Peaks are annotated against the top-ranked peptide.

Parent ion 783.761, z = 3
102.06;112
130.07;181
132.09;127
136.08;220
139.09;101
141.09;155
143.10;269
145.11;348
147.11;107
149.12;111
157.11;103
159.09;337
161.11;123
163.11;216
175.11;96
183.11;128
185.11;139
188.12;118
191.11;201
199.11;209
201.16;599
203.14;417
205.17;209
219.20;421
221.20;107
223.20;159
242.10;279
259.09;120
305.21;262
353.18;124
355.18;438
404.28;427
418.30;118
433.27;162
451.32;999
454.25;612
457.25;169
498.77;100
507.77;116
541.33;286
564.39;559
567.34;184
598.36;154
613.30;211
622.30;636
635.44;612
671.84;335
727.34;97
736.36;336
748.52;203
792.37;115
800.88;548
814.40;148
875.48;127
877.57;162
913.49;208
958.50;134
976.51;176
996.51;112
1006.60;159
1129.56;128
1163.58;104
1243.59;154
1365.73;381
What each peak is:
  159.09 immonium W
  259.09 internal-EE
  305.21 intact tag
  404.28 b(1)
  451.32 y(1)
  457.25 b(5)^2+
  498.77 b(6)-18^2+
  507.77 b(6)^2+
  598.36 b(3)
  613.30 b(8)-18^2+
  622.30 b(8)^2+
  635.44 y(3)
  671.84 b(9)^2+
  727.34 b(10)-18^2+
  736.36 b(10)^2+
  748.52 y(4)
  792.37 b(11)-17^2+
  800.88 b(11)^2+
  877.57 y(5)
  913.49 b(5)
  996.51 b(6)-18
  1006.60 y(6)
  1129.56 b(7)
  1243.59 b(8)
Proposed peptides:
* [iTRAQ8plex]-VHGWETDNVEEIAIK[iTRAQ8plex] picked at isotope +1 90%
Modified residues: an iTRAQ 8-plex tag on the N-terminus and an iTRAQ 8-plex tag on K15
Formula: C91[13C]14H166N26[15N]2O32
Theoretical neutral mass: 2347.2633 Da
Explained intensity: 43%
Cleavages seen: 11 of 14
Order not fixed by the main ion series: H2-G3, W4-E5, A13-I14

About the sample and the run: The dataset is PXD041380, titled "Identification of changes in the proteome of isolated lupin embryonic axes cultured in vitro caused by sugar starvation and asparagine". The study covers Lupinus albus and Lupinus mutabilis. The study asks how sugar starvation and asparagine feeding change the proteome of lupin embryonic axes, with a focus on lipid breakdown, peroxisomes and autophagy. Embryonic axes of white lupin and Andean lupin were isolated from imbibed seeds and cultured for 96 h in the dark on Heller medium with or without 60 mM sucrose, each with or without 35 mM asparagine. Proteins were compared by multiplexed iTRAQ labelling in three independent experiments. Experimental condition: material: embryonic axes; time: 96 h in vitro culture; medium: Heller medium. The peptides come from proteins digested with trypsin. Mass spectrometer: Q Exactive.